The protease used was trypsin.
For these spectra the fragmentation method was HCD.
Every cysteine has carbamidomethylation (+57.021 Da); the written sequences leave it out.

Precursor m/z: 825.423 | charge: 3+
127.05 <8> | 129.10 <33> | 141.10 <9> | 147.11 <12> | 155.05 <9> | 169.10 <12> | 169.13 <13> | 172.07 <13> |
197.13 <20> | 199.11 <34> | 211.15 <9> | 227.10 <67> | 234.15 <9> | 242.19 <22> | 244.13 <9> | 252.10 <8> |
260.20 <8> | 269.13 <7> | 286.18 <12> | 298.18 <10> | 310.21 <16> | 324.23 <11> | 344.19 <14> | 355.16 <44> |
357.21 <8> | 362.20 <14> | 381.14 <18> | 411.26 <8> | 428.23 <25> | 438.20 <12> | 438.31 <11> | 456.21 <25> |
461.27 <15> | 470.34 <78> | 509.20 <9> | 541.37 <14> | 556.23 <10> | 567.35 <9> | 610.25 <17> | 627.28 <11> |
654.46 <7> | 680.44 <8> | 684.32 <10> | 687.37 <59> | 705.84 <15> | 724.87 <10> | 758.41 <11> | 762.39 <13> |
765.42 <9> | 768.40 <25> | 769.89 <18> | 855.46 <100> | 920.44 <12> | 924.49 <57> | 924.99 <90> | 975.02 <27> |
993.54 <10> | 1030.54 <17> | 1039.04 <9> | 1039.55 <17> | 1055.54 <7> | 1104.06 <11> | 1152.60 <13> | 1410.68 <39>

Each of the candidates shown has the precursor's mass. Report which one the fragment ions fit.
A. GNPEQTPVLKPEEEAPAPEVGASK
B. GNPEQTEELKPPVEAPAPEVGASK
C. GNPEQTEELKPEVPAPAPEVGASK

Result: A, GNPEQTPVLKPEEEAPAPEVGASK. The b and y ions that match come to 19 for A, 16 for B and 15 for C.

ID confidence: 99%
Matched peaks:
y1 +K	147.11
y2 +S	234.15
y4 +GA	362.20
y5 +V	461.27
y7 +PE	687.37
y7^2	344.19
y8 +A	758.41
y9 +P	855.46
y9^2	428.23
y11 +EA	1055.54
y14 +PEE	1410.68
y14^2	705.84
y15^2 +K	769.89
y18^2 +PVL	924.49
y19^2 +T	975.02
y20^2 +Q	1039.04
y22^3 +PE	768.40
b2 +GN	172.07
b3 +P	269.13
b6 +EQT	627.28
y1-H2O	129.10
y20-NH3^2	1030.54
b2-NH3	155.05
b3-NH3	252.10
b4-NH3	381.14
b5-NH3	509.20
b6-NH3	610.25
int AP-CO	141.10
int AP	169.10
int PV-CO	169.13
int PV	197.13
int TP	199.11
int PE	227.10
int LK	242.19
int TPV	298.18
int PVL	310.21
int PEQ	355.16
int TPVL	411.26
int PVLK	438.31
int PEQT	456.21
int PEEEA	556.23
y18^2 13C	924.99
y20^2 13C	1039.55